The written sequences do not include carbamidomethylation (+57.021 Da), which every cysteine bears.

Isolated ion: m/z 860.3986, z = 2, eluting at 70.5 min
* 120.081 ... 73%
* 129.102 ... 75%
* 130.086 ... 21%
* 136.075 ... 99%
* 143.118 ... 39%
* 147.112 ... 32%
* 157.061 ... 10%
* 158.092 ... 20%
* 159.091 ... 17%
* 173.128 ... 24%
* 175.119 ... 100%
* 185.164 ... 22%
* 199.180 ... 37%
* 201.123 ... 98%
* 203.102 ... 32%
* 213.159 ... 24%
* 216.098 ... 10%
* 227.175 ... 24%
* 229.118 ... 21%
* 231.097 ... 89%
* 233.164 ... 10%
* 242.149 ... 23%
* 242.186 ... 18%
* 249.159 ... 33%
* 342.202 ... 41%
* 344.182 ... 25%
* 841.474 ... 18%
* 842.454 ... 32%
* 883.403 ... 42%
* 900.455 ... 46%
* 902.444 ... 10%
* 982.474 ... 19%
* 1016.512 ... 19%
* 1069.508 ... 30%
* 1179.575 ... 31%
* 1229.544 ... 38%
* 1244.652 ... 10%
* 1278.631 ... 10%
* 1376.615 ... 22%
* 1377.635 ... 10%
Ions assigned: 175.119 (y1) | 883.403 (y7) | 982.474 (y8) | 1069.508 (y9) | 1229.544 (y10) | 1376.615 (y11) | 231.097 (b2) | 344.182 (b3) | 158.092 (y1-NH3) | 203.102 (a2) | 173.128 (int. LS-CO) | 201.123 (int. LS) | 120.081 (imm(F)) | 136.075 (imm(Y))
Peptide matches:
#1 TELFCSVNCLSAYR [high, 99%]
Monoisotopic mass: 1718.7756 Da | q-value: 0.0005 | Protein: Zinc finger MYM-type protein 4 (ZMYM4, Q5VZL5) | Residues: 553-566 | Species: Homo sapiens | Order not fixed by the main ion series: T1-E2, N8-Y13

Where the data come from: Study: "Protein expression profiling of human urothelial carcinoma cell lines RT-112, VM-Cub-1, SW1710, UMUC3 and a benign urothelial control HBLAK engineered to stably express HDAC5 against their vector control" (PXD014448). Organism of origin: Homo sapiens. Sample conditions: strain: SW1710; material: cultured cells; genotype: empty vector control; health: urothelial carcinoma; medium: DMEM GlutaMAX with 10% fetal calf serum. Protease used: trypsin. For these measurements the instrument was Q Exactive and fragmentation was done by HCD.